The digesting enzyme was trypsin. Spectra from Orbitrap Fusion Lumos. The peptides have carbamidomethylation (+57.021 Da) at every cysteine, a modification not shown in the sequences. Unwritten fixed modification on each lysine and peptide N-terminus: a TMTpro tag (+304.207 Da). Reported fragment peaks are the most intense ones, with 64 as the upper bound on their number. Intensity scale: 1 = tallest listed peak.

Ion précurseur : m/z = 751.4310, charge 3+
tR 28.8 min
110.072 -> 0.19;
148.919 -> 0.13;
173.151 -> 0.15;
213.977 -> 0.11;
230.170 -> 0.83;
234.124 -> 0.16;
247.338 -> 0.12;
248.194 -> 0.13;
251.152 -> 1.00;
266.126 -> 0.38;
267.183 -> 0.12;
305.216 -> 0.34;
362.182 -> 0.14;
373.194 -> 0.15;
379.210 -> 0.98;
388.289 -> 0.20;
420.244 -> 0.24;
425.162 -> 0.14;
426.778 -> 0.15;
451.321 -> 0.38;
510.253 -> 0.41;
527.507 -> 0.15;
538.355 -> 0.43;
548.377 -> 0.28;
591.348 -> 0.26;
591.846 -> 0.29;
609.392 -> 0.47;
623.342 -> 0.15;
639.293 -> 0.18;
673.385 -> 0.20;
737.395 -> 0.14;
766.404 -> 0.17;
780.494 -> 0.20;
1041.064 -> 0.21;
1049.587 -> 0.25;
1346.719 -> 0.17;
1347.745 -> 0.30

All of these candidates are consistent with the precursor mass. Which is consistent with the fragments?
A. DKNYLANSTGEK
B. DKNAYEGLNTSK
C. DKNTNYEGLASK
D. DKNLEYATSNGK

The answer is C. Matched fragment ions of the b and y series: 3 for A, 4 for B, 7 for C and 3 for D.

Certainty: very strong
Fragment ions: 451.321 (y1), 538.355 (y2), 609.392 (y3), 420.244 (b1), 426.778 (b2++), 591.348 (b5++), 737.395 (b7++), 305.216 (intact tag), 591.846 (b5++ isotope)